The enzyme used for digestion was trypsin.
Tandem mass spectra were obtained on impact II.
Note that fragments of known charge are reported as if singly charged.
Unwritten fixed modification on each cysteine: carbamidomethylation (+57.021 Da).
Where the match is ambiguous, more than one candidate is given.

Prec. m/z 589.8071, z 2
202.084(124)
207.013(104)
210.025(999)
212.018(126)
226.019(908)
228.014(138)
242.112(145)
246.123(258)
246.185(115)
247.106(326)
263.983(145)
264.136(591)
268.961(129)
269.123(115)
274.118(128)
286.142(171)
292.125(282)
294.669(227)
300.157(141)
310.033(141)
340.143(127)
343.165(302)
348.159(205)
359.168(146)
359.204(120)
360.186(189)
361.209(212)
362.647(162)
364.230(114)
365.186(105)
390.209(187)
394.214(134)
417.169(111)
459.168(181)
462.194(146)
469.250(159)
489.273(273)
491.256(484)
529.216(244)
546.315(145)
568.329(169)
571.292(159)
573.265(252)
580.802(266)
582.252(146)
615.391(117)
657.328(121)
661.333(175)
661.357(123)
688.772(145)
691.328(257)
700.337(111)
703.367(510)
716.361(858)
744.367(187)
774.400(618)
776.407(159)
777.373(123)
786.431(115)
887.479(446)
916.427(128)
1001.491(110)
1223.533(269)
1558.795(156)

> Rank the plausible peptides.
QYLADVQDVK
Confidence: 99%
Other candidates: n/a

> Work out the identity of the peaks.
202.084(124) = ?
207.013(104) = ?
210.025(999) = ?
212.018(126) = ?
226.019(908) = ?
228.014(138) = ?
242.112(145) = ?
246.123(258) = ?
246.185(115) = y2
247.106(326) = ?
263.983(145) = ?
264.136(591) = a2
268.961(129) = ?
269.123(115) = ?
274.118(128) = b2-18
286.142(171) = internal-ADV
292.125(282) = b2
294.669(227) = y5^2
300.157(141) = internal-LAD
310.033(141) = ?
340.143(127) = ?
343.165(302) = ?
348.159(205) = ?
359.168(146) = ?
359.204(120) = ?
360.186(189) = ?
361.209(212) = y3
362.647(162) = ?
364.230(114) = ?
365.186(105) = ?
390.209(187) = ?
394.214(134) = ?
417.169(111) = ?
459.168(181) = ?
462.194(146) = ?
469.250(159) = ?
489.273(273) = y4
491.256(484) = ?
529.216(244) = ?
546.315(145) = ?
568.329(169) = ?
571.292(159) = ?
573.265(252) = b5-18
580.802(266) = prec-18^2
582.252(146) = ?
615.391(117) = ?
657.328(121) = ?
661.333(175) = ?
661.357(123) = ?
688.772(145) = ?
691.328(257) = ?
700.337(111) = ?
703.367(510) = y6
716.361(858) = ?
744.367(187) = ?
774.400(618) = y7
776.407(159) = ?
777.373(123) = ?
786.431(115) = ?
887.479(446) = y8
916.427(128) = ?
1001.491(110) = ?
1223.533(269) = ?
1558.795(156) = ?